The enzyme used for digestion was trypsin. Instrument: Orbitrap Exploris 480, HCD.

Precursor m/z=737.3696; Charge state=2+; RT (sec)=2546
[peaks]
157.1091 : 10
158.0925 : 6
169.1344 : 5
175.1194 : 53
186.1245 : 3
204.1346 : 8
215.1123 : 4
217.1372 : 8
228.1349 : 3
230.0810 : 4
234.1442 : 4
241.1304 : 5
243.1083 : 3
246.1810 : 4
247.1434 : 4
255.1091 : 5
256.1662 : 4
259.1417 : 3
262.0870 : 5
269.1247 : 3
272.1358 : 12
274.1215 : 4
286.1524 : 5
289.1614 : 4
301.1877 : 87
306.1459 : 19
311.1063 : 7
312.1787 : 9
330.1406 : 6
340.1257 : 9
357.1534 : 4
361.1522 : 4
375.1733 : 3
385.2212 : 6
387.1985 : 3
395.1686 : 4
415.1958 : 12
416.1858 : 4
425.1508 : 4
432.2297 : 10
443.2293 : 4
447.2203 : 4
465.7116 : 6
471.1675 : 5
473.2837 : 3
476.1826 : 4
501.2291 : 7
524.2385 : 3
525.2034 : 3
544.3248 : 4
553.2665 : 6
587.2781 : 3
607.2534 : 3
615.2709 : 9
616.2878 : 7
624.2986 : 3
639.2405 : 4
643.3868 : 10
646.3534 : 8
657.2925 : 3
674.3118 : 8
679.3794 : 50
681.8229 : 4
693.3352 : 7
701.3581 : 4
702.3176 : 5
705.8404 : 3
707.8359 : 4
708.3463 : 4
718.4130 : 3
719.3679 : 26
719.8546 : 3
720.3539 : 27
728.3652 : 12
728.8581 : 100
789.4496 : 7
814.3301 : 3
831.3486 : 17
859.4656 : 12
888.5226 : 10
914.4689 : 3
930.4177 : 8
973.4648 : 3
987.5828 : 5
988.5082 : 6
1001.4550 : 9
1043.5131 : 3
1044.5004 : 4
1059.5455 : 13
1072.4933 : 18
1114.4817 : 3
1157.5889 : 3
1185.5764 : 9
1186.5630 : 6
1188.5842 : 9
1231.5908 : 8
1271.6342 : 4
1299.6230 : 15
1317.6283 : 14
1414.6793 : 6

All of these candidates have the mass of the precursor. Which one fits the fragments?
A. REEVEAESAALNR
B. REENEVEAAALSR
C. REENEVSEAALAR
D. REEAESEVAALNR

Option D, REEAESEVAALNR. Ion types: b and y; matched: 16 for A, 7 for B, 7 for C and 21 for D.

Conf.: 99%
Fragment annotation:
y1-H2O	157.1091
y1-NH3	158.0925
y1	175.1194
LN internal	228.1349
AAL internal	256.1662
b2-NH3	269.1247
y2-NH3	272.1358
b2	286.1524
y2	289.1614
y3-NH3	385.2212
a3	387.1985
b3	415.1958
b8++	465.7116
y4	473.2837
b9++	501.2291
y5	544.3248
a5	587.2781
b5	615.2709
y6	643.3868
p-H2O++	728.3652
p-NH3++	728.8581
b7-NH3	814.3301
b7	831.3486
y8	859.4656
b8	930.4177
a9	973.4648
y9	988.5082
b9	1001.4550
a10	1044.5004
y10	1059.5455
b10	1072.4933
a11	1157.5889
b11	1185.5764
y11	1188.5842
b12	1299.6230
y12	1317.6283